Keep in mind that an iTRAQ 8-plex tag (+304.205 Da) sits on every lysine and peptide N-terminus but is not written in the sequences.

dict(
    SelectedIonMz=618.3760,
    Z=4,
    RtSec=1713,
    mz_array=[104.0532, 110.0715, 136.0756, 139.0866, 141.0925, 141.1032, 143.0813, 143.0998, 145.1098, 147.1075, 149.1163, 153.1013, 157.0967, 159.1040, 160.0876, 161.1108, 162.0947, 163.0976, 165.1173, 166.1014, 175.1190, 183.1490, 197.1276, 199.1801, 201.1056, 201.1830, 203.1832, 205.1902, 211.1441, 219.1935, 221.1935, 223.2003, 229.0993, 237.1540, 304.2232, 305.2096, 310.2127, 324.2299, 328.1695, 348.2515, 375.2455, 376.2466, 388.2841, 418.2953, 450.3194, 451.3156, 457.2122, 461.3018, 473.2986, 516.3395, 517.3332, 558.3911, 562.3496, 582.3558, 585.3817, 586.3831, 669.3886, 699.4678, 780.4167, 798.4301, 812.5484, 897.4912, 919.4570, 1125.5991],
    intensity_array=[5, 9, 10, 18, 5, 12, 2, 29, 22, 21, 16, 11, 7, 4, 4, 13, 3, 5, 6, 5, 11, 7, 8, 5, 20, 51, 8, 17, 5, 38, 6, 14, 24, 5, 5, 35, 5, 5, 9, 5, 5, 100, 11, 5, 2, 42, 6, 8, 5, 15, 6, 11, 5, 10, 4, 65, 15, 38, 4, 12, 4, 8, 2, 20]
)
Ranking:
- APILITKPMVESMK, probability 99%
Share of listed intensity explained: 44%
Bonds covered: 11 of 13
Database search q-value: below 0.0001
Protein match: NAD(P) transhydrogenase, mitochondrial (A0A3Q1H1D4)
Species: Acanthochromis polyacanthus
Observed mass: 2469.475 Da
Peak identities: b1 = 376.25, b3 = 586.38, y1 = 451.32, b4 = 699.47, cleaved tag = 305.21, y7 = 1125.60, y3 = 669.39, y4 = 798.43, a3 = 558.39, y2 = 582.36, int. PMV = 328.17, y5 = 897.49, int. PMVE = 457.21, imm M = 104.05, a1 = 348.25, b2 = 473.30, b5 = 812.55, y4-H2O = 780.42

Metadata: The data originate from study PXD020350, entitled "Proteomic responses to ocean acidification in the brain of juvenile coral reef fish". The sample material stems from Acanthochromis polyacanthus. Sample conditions: material: whole brain; time: juvenile, 5 weeks old; extract: protein, tryptic peptides, SCX fractionated; mixed channels: control and elevated CO2 (short-term, long-term, inter-generational) for sensitive and tolerant parental phenotypes. Proteins were subjected to digestion with trypsin. Instrument = Q Exactive HF.